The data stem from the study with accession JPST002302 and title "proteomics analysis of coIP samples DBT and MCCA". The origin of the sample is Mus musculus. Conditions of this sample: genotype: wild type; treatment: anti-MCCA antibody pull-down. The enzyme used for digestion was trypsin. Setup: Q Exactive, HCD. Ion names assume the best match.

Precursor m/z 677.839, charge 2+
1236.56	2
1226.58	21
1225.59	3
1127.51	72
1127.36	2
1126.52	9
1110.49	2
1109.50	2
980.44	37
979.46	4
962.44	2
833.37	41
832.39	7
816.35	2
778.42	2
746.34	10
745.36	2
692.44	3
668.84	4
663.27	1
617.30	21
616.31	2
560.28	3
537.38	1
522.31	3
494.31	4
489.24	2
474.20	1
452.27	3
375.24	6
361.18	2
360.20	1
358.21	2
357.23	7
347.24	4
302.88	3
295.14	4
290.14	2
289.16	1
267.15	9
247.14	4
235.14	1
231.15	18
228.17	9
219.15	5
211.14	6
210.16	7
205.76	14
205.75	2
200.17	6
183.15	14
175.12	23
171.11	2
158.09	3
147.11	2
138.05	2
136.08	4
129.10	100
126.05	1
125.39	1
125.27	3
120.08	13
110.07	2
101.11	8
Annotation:
  175.12 y1
  290.14 y2
  361.18 y3
  489.24 y4
  560.28 y5
  617.30 y6
  746.34 y7
  833.37 y8
  980.44 y9
  1127.51 y10
  1226.58 y11
  228.17 b2
  375.24 b3
  522.31 b4
  158.09 y1-NH3
  816.35 y8-NH3
  962.44 y9-H2O
  1109.50 y10-H2O
  1110.49 y10-NH3
  210.16 b2-H2O
  211.14 b2-NH3
  357.23 b3-H2O
  358.21 b3-NH3
  101.11 a1
  200.17 a2
  347.24 a3
  494.31 a4
  668.84 p-H2O++
  219.15 VF-CO internal
  247.14 VF internal
  267.15 FF-CO internal
  295.14 FF internal
  120.08 imm F
Candidate: KVFFSEGAQAN(+0.98)R [tentative] or KVFFSEGAQ(+0.98)ANR [tentative]
Protein match: Methylcrotonoyl-CoA carboxylase subunit alpha, mitochondrial (Mccc1, Q99MR8)
Protein positions: 692-703
Protein's organism: Mus musculus